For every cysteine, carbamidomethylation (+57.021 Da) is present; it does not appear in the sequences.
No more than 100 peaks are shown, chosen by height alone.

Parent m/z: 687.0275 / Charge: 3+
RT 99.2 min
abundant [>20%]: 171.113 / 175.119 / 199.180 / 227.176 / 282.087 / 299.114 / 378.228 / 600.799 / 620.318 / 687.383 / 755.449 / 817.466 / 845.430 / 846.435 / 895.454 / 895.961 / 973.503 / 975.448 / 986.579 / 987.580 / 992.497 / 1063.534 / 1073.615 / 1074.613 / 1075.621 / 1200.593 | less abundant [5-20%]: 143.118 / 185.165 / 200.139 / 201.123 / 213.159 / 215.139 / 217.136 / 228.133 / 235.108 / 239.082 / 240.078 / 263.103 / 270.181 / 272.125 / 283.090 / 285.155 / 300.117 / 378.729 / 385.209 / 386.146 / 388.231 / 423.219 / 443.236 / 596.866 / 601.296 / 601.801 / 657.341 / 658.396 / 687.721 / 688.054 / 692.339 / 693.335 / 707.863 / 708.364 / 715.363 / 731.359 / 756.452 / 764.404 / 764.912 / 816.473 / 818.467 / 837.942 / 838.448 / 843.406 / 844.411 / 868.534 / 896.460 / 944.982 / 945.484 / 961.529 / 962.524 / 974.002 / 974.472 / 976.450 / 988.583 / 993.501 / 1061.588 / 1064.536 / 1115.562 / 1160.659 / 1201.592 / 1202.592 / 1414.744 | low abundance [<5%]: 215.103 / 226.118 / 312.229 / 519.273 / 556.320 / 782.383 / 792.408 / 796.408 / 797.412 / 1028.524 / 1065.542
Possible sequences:
1. LGVDFLTIHAFPQTMAAAR - 0.99
Theoretical neutral mass: 2058.0721 Da
Error: -5.5 ppm
Source protein: Orotidine 5'-phosphate decarboxylase (pyrF, A0ABX6EFU1)
Position in protein: 82-100
Measured neutral mass: 2058.061 Da
Order not shown by the fragments: P12-Q13
Fragment matches: 175.119 (y1); 388.231 (y4); 519.273 (y5); 620.318 (y6); 845.430 (y8); 423.219 (y8^2); 992.497 (y9); 1063.534 (y10); 1200.593 (y11); 600.799 (y11^2); 657.341 (y12^2); 707.863 (y13^2); 764.404 (y14^2); 837.942 (y15^2); 895.454 (y16^2); 944.982 (y17^2); 973.503 (y18^2); 171.113 (b2); 270.181 (b3); 385.209 (b4); 731.359 (y7-NH3); 143.118 (a2); 272.125 (internal GVD); 601.296 (y11^2+i); 601.801 (y11^2+2i); 708.364 (y13^2+i); 764.912 (y14^2+i); 838.448 (y15^2+i); 846.435 (y8+i); 895.961 (y16^2+i); 896.460 (y16^2+2i); 945.484 (y17^2+i); 974.002 (y18^2+i); 993.501 (y9+i); 1064.536 (y10+i); 1065.542 (y10+2i); 1201.592 (y11+i); 1202.592 (y11+2i)

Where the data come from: The sample was taken from Methylocystis hydrogenophila. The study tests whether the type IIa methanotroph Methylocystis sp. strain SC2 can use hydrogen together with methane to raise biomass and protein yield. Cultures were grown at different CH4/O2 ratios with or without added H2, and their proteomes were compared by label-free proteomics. Sample conditions: strain: SC2; material: cells. Digestion was done with trypsin. The instrument in this experiment was Q Exactive.